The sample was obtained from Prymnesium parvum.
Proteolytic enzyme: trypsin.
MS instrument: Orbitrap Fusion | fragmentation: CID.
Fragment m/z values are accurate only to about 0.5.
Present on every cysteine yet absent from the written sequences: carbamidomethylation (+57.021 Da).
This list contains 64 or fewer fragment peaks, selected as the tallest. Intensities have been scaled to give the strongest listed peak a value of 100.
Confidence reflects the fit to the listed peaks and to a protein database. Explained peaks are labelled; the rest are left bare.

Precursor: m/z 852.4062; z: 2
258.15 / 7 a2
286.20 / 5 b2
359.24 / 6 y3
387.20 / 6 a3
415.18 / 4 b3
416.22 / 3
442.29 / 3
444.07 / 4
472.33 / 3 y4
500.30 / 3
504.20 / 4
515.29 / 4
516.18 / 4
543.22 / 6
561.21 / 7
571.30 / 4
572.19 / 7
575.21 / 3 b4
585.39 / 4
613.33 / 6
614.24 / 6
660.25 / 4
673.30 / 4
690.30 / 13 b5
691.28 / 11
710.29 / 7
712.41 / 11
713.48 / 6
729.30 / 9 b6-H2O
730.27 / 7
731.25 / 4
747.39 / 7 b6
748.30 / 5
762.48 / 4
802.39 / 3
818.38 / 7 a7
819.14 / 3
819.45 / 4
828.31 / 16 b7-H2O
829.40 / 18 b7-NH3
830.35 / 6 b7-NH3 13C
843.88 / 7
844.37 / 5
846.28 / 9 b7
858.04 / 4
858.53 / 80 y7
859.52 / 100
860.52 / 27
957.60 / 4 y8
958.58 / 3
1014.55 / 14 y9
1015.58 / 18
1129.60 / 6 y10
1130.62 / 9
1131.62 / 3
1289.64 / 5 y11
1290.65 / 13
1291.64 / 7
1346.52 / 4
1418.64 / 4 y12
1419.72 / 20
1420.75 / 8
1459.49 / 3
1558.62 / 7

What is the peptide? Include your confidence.
WVECDGVPCELLVK
Probability correct: 99%

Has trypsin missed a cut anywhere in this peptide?
The peptide contains none.

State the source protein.
Nitrate/nitrite transporter (AB1Y20_018069, A0AB34JQH5), residues 447 to 460.

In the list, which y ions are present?
y3, y4, y7, y8, y9, y10, y11 and y12.